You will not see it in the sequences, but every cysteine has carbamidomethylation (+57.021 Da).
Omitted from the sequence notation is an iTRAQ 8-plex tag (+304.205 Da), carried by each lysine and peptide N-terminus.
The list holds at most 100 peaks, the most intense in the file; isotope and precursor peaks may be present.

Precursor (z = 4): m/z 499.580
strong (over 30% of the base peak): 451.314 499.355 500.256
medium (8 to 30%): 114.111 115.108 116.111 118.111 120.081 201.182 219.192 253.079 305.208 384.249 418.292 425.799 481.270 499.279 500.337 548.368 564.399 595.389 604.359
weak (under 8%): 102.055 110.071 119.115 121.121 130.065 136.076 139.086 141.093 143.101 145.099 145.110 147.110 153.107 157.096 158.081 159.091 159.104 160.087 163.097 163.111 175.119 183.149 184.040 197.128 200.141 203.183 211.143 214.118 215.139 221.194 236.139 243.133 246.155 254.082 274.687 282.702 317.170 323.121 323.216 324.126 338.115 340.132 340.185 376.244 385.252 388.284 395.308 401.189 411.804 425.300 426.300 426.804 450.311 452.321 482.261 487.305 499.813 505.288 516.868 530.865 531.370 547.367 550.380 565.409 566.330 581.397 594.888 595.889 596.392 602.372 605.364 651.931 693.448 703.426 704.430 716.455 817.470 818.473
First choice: LKPLEIELK - 99%
Bonds covered: 7 of 8; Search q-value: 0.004; Source protein: Transmembrane emp24 domain-containing protein (C7M84_005609, A0A3R7M9P9); Location: 131-139; Protein's organism: Penaeus vannamei; Measured neutral mass: 1994.291 Da; Residues whose order the peaks leave open: P3-L4
Labelled peaks: 451.314: y1; 564.399: y2; 282.702: y2++; 693.448: y3; 418.292: b1; 425.799: b2++; 530.865: b4++; 595.389: b5++; 651.931: b6++; 716.455: b7++; 547.367: y2-NH3; 340.185: internal PLE; 102.055: immonium E; 305.208: cleaved tag; 114.111: reporter ion; 115.108: reporter ion; 116.111: reporter ion; 118.111: reporter ion; 119.115: reporter ion; 121.121: reporter ion; 426.300: b2++ M+1; 426.804: b2++ M+2; 452.321: y1 M+1; 531.370: b4++ M+1; 595.889: b5++ M+1; 596.392: b5++ M+2

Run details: The sample was taken from Penaeus vannamei. Sample conditions: material: hepatopancreas; treatment: white spot syndrome virus infection; time: 12 h post infection. Peptides were produced with trypsin as the protease. Instrument: Q Exactive HF.